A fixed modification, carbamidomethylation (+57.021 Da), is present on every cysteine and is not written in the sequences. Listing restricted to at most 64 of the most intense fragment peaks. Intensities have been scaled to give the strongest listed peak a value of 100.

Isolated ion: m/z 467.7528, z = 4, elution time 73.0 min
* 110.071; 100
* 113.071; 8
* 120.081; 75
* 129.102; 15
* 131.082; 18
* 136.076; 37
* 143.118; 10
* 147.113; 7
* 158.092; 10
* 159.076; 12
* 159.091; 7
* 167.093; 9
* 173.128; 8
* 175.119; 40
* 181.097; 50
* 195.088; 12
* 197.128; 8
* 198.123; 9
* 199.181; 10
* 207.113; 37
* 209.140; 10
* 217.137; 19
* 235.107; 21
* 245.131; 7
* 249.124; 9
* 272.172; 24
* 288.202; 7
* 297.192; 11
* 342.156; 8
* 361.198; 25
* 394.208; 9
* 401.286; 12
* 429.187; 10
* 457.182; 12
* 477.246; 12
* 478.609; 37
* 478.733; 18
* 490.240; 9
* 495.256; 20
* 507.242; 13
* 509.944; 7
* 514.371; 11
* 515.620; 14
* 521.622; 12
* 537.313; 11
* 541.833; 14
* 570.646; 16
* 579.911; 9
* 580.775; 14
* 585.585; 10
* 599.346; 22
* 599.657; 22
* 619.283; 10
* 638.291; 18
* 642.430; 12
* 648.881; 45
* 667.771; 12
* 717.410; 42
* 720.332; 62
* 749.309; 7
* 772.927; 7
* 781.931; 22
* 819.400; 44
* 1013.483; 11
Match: ASFEHVDRFHQLILR [confident]
Modifications: none
Elemental formula: C85H130N26O22
Calculated mass: 1866.9853 Da
Mass error: -1.7 ppm
Bonds covered: 12 of 14
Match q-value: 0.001
Organism: Bos taurus
Residues the ladder does not order: R8-H10
Labelled peaks: 110.071 Imm-H | 120.081 Imm-F | 648.881 y10++ | 717.410 y11++ | 175.119 y1 | 207.113 internal SF-CO | 478.609 y11+++ | 599.346 y9++ | 781.931 y12++ | 599.657 y14+++ | 235.107 internal SF | 131.082 a2 | 570.646 y13+++ | 541.833 y8++ | 642.430 y5 | 401.286 y3 | 521.622 y12+++ | 159.076 b2 | 514.371 y4 | 158.092 y1-NH3 | 772.927 y12-H2O++ | 288.202 y2

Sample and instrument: Species: Bos taurus. Sample conditions: material: rod outer segment membranes. The peptides come from proteins digested with trypsin. Setup: Orbitrap Exploris 480, HCD.